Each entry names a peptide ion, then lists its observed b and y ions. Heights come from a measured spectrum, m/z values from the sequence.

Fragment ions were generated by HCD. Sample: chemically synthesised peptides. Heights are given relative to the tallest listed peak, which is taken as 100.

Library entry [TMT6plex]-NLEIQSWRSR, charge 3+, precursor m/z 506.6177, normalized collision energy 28
1) 175.12 (14) (y1)
2) 209.63 (1) (y3^2)
3) 262.15 (6) (y2)
4) 302.67 (4) (y4^2)
5) 344.21 (6) (b1)
6) 346.19 (5) (y5^2)
7) 410.21 (6) (y6^2)
8) 418.25 (1) (y3)
9) 457.30 (15) (b2)
10) 466.76 (100) (y7^2)
11) 531.28 (3) (y8^2)
12) 586.34 (61) (b3)
13) 587.82 (6) (y9^2)
14) 604.33 (2) (y4)
15) 628.85 (6) (b8^2)
16) 672.37 (9) (b9^2)
17) 691.36 (4) (y5)
18) 699.42 (13) (b4)
19) 819.42 (1) (y6)
20) 827.48 (3) (b5)
21) 914.51 (2) (b6)

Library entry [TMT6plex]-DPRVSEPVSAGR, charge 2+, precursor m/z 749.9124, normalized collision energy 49
1) 175.12 (85) (y1)
2) 232.14 (15) (y2)
3) 303.18 (16) (y3)
4) 345.20 (96) (b1)
5) 390.21 (21) (y4)
6) 442.25 (4) (b2)
7) 457.25 (2) (b6^2)
8) 489.28 (7) (y5)
9) 505.78 (7) (b7^2)
10) 529.29 (7) (y10^2)
11) 555.31 (2) (b8^2)
12) 577.82 (39) (y11^2)
13) 586.33 (100) (y6)
14) 715.37 (8) (y7)
15) 802.41 (34) (y8)
16) 901.47 (27) (y9)

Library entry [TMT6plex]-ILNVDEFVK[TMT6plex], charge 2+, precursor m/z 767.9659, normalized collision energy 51
1) 343.25 (100) (b1)
2) 376.28 (36) (y1)
3) 456.34 (44) (b2)
4) 475.34 (13) (y2)
5) 570.38 (41) (b3)
6) 622.41 (6) (y3)
7) 669.45 (6) (b4)
8) 751.46 (3) (y4)
9) 784.48 (25) (b5)
10) 913.52 (5) (b6)